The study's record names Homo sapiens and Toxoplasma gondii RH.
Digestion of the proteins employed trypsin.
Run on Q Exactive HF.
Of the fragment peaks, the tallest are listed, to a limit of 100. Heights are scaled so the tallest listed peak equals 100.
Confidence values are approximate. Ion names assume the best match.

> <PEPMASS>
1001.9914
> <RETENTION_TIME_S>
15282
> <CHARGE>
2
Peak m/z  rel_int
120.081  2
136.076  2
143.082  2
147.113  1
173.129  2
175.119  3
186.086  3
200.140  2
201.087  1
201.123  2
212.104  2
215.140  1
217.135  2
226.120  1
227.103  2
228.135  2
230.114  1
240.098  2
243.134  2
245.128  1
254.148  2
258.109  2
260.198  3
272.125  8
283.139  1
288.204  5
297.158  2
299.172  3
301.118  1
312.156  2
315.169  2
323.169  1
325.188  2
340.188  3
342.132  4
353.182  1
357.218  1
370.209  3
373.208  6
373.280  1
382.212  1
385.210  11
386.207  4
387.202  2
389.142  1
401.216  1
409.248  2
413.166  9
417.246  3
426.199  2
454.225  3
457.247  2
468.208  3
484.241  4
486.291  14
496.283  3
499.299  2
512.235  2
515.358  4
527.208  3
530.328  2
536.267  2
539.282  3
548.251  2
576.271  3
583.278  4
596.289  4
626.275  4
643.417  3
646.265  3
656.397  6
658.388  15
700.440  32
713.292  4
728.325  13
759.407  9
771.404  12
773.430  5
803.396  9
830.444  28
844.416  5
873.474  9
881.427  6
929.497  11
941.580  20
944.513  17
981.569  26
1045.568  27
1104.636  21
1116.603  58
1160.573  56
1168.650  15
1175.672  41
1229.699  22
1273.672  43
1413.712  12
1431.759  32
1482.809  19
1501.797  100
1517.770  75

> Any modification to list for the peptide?
Yes, namely carbamidomethylation on C9.

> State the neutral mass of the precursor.
Subtract 1.00728 from the m/z and multiply the result by 2: 2001.968 Da.

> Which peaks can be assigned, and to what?
120.081 immonium F
175.119 y1
186.086 b2
228.135 int. AVG
240.098 int. AGE-H2O
258.109 int. AGE
272.125 int. VGD
288.204 y2
385.210 int. VGDI
417.246 y3
658.388 y5
713.292 b7-NH3
759.407 y13++
773.430 y6
830.444 y7
929.497 y8
1160.573 y10
1273.672 y11
1517.770 y13

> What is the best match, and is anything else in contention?
* NAGENPFLC(cam)AVGDIQEIR: 0.99

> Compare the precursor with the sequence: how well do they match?
From the calculated m/z, 1001.9862, an error of +5.2 ppm follows.